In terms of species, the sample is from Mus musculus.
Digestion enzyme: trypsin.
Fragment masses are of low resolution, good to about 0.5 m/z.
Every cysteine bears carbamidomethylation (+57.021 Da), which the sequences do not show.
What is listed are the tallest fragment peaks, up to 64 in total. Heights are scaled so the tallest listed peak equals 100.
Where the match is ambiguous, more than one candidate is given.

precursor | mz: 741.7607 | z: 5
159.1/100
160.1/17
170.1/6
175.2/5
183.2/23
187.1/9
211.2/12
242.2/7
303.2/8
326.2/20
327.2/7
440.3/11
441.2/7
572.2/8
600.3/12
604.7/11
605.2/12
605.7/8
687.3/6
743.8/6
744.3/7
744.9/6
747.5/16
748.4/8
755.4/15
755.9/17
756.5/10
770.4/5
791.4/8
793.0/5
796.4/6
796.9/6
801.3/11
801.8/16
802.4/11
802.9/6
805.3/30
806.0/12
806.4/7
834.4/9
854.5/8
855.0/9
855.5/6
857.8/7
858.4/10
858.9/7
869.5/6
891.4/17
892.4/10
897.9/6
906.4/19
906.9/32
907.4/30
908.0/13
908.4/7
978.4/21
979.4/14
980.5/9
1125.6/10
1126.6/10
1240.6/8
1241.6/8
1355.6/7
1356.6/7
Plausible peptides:
1. LKAQWLKDNNLGGAVVWPLDMDDFSGSFCHQR	near certain
Elemental formula: C165H246N46O48S2; Cleavages seen: 19 of 31; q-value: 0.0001; Protein match: Chitinase-like protein 3 (Chil3, O35744); Taxon: Mus musculus; Order taken from the database: L1-K2, A3-A14
Fragment ions: 159.1 imm. W | 175.2 y1 | 242.2 b2 | 303.2 y2 | 440.3 y3 | 600.3 y4 | 743.8 y12^2 | 747.5 y5 | 748.4 y5 13C | 755.4 b14^2 | 801.3 y13^2 | 805.3 b15^2 | 834.4 y6 | 854.5 b16^2 | 857.8 y14^2 | 891.4 y7 | 892.4 y7 13C | 906.4 y15^2 | 978.4 y8 | 979.4 y8 13C | 1125.6 y9 | 1240.6 y10 | 1355.6 y11 | 1356.6 y11 13C